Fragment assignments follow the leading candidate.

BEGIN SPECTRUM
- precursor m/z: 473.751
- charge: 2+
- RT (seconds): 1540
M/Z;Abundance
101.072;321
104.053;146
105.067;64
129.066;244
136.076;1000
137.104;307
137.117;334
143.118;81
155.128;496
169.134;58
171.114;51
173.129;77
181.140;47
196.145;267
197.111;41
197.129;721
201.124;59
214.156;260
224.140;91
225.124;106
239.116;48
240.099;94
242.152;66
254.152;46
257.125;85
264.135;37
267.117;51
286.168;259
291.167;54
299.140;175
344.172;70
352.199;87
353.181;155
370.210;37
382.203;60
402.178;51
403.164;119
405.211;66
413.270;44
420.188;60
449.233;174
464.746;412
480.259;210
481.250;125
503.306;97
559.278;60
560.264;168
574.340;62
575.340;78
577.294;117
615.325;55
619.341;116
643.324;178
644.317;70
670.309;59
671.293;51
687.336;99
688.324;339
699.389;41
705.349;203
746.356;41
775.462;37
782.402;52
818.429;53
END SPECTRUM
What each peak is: y1 at 155.128, y2 at 286.168, y3 at 449.233, y4 at 577.294, y5 at 705.349, y5(2+) at 353.181, y6 at 818.429, b2 at 242.152, b3 at 370.210, y1-H2O at 137.117, y4-H2O at 559.278, y4-NH3 at 560.264, y5-NH3 at 688.324, b2-H2O at 224.140, b2-NH3 at 225.124, b3-H2O at 352.199, b4-H2O at 480.259, b5-H2O at 643.324, a1 at 101.072, a2 at 214.156, precursor-H2O(2+) at 464.746, int QQ at 257.125, int QQY at 420.188, imm(M) at 104.053, imm(Y) at 136.076
Possible peptides:
1) QIQQYMK[Label:13C(6)15N(2)]: 0.99
Mods: a heavy SILAC label on K7 | Chemical formula: C35[13C]6H67N9[15N]2O12S | Source protein: Heat shock 70 kDa protein 4 (HSPA4, P34932) | Residues: 705-711 | Residues whose order the peaks leave open: none

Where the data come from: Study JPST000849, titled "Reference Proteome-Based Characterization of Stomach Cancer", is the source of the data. Biological source: Homo sapiens. Sample conditions: strain: MKN-74; material: cells; health: stomach cancer; fraction: fraction 7. The proteins underwent trypsin digestion. Fragmentation: HCD; instrument: Q Exactive.